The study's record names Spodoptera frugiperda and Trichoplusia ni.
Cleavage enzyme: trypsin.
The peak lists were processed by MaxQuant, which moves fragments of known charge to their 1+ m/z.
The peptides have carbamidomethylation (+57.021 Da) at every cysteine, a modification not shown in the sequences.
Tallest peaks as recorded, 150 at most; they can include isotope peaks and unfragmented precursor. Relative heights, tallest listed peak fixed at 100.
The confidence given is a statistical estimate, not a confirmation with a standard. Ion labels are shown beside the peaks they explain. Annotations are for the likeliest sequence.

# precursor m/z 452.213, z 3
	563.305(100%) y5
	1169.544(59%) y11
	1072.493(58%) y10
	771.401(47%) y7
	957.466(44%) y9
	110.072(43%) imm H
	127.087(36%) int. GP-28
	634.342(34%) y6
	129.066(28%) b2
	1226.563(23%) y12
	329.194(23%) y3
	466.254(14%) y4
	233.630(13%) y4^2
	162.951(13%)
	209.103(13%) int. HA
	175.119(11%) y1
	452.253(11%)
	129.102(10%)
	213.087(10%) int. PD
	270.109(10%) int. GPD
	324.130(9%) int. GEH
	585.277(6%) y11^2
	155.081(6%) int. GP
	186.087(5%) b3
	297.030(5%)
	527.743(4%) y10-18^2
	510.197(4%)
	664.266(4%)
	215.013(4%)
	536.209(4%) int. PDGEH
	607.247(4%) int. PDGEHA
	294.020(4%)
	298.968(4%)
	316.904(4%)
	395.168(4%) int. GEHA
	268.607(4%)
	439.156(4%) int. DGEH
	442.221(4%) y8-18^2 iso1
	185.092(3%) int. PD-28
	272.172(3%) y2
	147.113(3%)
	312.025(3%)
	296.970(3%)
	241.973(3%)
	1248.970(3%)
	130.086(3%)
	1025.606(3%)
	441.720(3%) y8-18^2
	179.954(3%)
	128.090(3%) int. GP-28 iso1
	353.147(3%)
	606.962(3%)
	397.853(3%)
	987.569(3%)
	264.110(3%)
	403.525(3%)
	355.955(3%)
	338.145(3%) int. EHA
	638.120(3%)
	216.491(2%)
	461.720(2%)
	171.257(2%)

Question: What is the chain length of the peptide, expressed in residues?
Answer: Peptide length = 14 residues.

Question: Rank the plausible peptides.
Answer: GAGPDGEHAPHGPR
Estimated confidence: 0.99
Next best: none

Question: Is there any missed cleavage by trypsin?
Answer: None present.

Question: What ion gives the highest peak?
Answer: Identity of m/z 563.305: y5 - the last 5 residues (PHGPR), charge 1+.